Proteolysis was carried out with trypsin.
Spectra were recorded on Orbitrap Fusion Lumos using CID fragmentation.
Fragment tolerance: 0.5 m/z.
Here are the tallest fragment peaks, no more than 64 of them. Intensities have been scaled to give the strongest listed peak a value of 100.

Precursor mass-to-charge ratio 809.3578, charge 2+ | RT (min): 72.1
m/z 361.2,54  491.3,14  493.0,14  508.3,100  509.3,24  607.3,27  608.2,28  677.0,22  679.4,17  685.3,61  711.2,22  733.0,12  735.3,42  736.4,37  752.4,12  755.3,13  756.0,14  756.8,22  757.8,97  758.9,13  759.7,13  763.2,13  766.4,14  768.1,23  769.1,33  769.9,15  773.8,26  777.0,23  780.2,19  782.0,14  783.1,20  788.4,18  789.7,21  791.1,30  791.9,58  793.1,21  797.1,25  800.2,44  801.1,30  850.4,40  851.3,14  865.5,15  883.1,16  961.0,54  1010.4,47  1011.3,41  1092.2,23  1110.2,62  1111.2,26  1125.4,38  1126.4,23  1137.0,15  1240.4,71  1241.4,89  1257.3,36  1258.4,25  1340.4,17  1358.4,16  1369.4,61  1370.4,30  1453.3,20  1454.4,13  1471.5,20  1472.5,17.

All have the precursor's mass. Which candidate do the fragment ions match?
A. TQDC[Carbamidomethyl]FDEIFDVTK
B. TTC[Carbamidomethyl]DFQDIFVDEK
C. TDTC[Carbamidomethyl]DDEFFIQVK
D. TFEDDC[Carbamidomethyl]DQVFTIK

Which one? D, TFEDDC[Carbamidomethyl]DQVFTIK. Count the b and y ions that match: 4 for A, 3 for B, 2 for C and 20 for D.

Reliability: secure, 99%
Peak assignments: 508.3: y4, 1240.4: y10, 1110.2: b9, 685.3: y11²⁺, 1369.4: y11, 361.2: y3, 1010.4: y8, 800.2: parent-H2O²⁺, 735.3: y6, 850.4: y7, 1125.4: y9, 1257.3: b10, 1370.4: y11+i, 608.2: b5, 607.3: y5, 1111.2: b9+i, 1258.4: b10+i, 509.3: y4+i, 768.1: b6, 1126.4: y9+i, 1092.2: b9-H2O, 1471.5: b12, 1340.4: b11-H2O, 1472.5: b12+i, 1358.4: b11, 883.1: b7, 851.3: y7+i, 493.0: b4